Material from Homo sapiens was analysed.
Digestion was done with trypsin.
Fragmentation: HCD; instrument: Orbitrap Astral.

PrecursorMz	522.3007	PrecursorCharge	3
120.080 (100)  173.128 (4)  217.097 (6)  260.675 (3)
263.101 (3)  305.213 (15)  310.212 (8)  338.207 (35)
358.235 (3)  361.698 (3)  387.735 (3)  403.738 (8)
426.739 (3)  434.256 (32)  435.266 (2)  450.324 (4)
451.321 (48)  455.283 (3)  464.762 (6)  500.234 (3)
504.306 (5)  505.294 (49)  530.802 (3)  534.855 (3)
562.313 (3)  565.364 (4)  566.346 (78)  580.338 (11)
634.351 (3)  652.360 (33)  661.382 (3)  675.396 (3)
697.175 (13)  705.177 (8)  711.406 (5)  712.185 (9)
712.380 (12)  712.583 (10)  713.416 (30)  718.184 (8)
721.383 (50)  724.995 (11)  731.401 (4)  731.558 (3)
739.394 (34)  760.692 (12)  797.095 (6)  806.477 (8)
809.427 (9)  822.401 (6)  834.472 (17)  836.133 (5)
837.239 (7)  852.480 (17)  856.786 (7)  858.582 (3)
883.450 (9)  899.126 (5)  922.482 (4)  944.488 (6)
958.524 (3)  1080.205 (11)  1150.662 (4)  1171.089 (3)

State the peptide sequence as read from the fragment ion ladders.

Precursor: m/z 522.3007; charge: 3+; neutral mass: 1563.880 Da.

y series, C-terminal end first, starting from the mass of water plus a proton (19.018):
y1 451.321: +432.303 = K(+304.21)
y2 566.346: +115.025 = D
y3 713.416: +147.070 = F
The last y ion falls 851.47 short of MH+, which corresponds to a stretch that the mass alone does not identify

From the N-terminus, the b series, with one proton (1.007) as its origin:
b1 434.256: +433.249 = E with the terminal +304.21
b2 505.294: +71.038 = A
b3 652.360: +147.066 = F
b4 739.394: +87.034 = S
b5 852.480: +113.086 = L/I
MH+ less water exceeds the last b ion by 694.40, corresponding to a stretch that the mass alone does not identify

The peptide [TMTpro]-EAFSLFDK[TMTpro] is the match, with a theoretical mass of 1563.879 Da. The mass differences alone cannot distinguish L from I.

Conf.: 99%
Fragment matches: 451.32 [y1] | 566.35 [y2] | 713.42 [y3] | 530.80 [y6(2+)] | 434.26 [b1] | 505.29 [b2] | 652.36 [b3] | 739.39 [b4] | 852.48 [b5] | 634.35 [b3-18] | 721.38 [b4-18] | 834.47 [b5-18] | 263.10 [int FD] | 120.08 [immonium F] | 305.21 [whole tag]